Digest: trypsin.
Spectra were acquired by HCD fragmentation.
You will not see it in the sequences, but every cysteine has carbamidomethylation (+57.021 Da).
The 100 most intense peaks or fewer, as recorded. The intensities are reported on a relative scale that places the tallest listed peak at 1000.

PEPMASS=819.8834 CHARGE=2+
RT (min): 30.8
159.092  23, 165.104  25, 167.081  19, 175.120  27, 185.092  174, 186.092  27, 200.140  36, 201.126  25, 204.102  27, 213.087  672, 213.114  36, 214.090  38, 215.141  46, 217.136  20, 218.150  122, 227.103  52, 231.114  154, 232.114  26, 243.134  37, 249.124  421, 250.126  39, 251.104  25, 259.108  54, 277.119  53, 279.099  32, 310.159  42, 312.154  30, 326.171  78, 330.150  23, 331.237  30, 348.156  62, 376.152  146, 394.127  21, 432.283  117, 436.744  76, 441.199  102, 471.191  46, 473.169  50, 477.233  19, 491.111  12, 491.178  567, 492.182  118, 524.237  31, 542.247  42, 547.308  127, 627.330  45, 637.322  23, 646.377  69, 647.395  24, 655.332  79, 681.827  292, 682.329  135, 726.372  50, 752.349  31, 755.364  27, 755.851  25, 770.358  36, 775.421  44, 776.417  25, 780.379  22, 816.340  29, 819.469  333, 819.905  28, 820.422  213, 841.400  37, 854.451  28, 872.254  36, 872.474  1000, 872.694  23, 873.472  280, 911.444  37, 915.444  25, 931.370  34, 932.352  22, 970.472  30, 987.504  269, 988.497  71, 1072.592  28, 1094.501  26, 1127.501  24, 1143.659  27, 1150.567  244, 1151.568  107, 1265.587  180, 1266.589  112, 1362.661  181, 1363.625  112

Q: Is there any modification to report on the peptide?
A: No modifications to list.

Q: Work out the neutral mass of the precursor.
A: Neutral mass: 1637.752 Da; formula: (m/z − 1.00728) × 2.

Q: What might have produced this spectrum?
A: EFPDYDPEVDTLAK (confidence 0.99)

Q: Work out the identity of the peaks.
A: 185.092: int(PD-CO), 200.140: y2-H2O, 201.126: y2-NH3, 213.087: int(PD), 214.090: int(PD) 13C, 215.141: int(TL), 218.150: y2, 227.103: int(PE), 249.124: a2, 250.126: a2 13C, 251.104: int(DY-CO), 259.108: b2-H2O, 277.119: b2, 279.099: int(DY), 326.171: int(PEV), 331.237: y3, 376.152: int(PDY), 394.127: int(DYD), 432.283: y4, 436.744: y8 2+, 441.199: int(DPEV), 471.191: b4-H2O, 491.178: int(PDYD), 492.182: int(PDYD) 13C, 542.247: int(PEVDT), 547.308: y5, 646.377: y6, 655.332: int(PEVDTL), 681.827: y12 2+, 682.329: y12 2+ 13C, 755.364: y13 2+, 775.421: y7, 872.474: y8, 873.472: y8 13C, 970.472: y9-NH3, 987.504: y9, 1150.567: y10, 1151.568: y10 13C, 1265.587: y11, 1266.589: y11 13C, 1362.661: y12

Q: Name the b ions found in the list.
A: b2.